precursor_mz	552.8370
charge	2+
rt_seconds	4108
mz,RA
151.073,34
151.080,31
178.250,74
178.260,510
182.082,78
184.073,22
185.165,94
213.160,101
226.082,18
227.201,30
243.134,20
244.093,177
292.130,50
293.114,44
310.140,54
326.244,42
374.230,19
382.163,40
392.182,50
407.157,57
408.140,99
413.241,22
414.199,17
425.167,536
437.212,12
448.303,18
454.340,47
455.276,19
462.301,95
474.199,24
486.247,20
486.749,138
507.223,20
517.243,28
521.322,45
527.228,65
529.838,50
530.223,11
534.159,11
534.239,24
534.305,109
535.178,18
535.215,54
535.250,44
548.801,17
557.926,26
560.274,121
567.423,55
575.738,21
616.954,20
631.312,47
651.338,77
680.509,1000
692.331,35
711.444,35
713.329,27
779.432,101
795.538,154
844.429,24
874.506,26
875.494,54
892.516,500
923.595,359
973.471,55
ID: VLLKILDQY
Confidence: high, 99%
Theoretical neutral mass: 1103.6590 Da
Share of listed intensity explained: 65%
Backbone bonds with an ion: 7 of 8
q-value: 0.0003
Taxon: Homo sapiens
Measured neutral mass: 1103.659 Da
Order not fixed by the main ion series: V1-L2
What each peak is: 182.082: y1; 185.165: a2; 213.160: b2; 244.093: int(DQ); 292.130: y2-H2O; 293.114: y2-NH3; 310.140: y2; 326.244: b3; 407.157: y3-H2O; 408.140: y3-NH3; 425.167: y3; 454.340: b4; 462.301: b8(2+); 567.423: b5; 651.338: y5; 680.509: b6; 779.432: y6; 795.538: b7; 874.506: y7-H2O; 875.494: y7-NH3; 892.516: y7; 923.595: b8
Probably co-isolated: GEIIM(+15.99)GNIEL (2+), giving 374.230: y3; 413.241: b4; 560.274: b5; 692.331: y6; 844.429: b8; 973.471: b9

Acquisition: Source species: Homo sapiens. Conditions of this sample: material: brain tumor tissue; clinical group: medulloblastoma; extract: HLA class I immunoprecipitation (W6/32). The experiment did not involve protease digestion of the sample. The peptide ions were fragmented by CID; the mass spectrometer was Orbitrap Fusion Lumos.